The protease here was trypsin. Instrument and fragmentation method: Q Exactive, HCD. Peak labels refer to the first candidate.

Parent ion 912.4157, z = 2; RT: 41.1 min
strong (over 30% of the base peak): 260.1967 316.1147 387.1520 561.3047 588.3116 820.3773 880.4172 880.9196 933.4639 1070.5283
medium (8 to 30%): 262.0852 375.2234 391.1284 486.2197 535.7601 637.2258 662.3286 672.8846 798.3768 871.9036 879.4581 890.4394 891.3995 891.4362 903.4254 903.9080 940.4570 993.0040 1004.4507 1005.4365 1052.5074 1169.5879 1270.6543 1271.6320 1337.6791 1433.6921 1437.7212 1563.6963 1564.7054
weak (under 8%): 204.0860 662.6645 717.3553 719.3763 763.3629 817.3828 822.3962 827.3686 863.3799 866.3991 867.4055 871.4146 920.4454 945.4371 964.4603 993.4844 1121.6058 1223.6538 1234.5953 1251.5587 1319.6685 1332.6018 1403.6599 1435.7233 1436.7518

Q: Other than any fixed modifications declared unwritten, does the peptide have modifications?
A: Yes - oxidation on M1.

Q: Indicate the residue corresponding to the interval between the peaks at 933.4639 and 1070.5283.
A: The two peaks differ by 137.0644; this matches histidine (H), residue mass 137.0589.

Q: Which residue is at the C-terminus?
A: Arginine (R).

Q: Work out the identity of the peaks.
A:
561.30: y5
763.36: y7 +SD
820.38: y8 +G
933.46: y9 +L
1070.53: y10 +H
535.76: y10++
1169.59: y11 +V
1270.65: y12 +T
1433.69: y13 +Y
717.36: y13++
262.09: b2 +M(+15.99)N
391.13: b3 +E
1004.45: b8
1052.51: y10-H2O
637.23: b5-H2O
827.37: b7-CH4SO
940.46: b8-CH4SO
880.42: p-CH4SO++
903.43: p-H2O++
903.91: p-NH3++
880.92: p-CH4SO++ M+1

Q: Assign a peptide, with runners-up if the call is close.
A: M(+15.99)NEYTVHLGSDTLGDR (high, 99%)

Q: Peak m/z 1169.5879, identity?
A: Peak m/z 1169.5879 -> y11: the last 11 residues (VHLGSDTLGDR), charge 1+.

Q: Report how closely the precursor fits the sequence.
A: We calculate m/z 912.4151, so the error is +0.7 ppm.

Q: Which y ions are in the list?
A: y5, y7, y8, y9, y10, y11, y12 and y13.

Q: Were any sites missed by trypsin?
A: No site was missed.